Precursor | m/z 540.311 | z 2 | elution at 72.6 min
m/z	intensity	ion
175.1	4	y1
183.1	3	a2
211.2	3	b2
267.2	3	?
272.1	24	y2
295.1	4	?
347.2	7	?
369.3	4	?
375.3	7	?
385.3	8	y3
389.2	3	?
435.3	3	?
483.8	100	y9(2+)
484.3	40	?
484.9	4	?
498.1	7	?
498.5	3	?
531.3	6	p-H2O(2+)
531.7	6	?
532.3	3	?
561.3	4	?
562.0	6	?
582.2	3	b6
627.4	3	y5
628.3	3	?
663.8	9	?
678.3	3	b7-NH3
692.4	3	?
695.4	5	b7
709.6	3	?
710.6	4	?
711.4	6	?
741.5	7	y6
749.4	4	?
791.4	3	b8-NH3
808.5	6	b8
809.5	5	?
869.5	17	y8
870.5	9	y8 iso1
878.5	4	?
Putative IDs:
  IPGANELIPR | 99%
PTMs: none
Molecular formula: C48H82N14O14
Explained intensity: 59%
Cleavages seen: 8 of 9
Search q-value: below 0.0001
Protein: Uncharacterized protein (AB1Y20_012278, A0AB34IP03)
Protein positions: 325-334

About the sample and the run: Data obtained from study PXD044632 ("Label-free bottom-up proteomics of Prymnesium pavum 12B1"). The origin of the sample is Prymnesium parvum. Recorded for this sample: strain: 12B1; material: lyophilized cell pellet; extract: tryptic peptides (urea/SDS lysate). Proteins were cut into peptides with trypsin. Spectra from Orbitrap Fusion, fragmentation method CID. The fragment scans are low resolution (about ±0.5 m/z).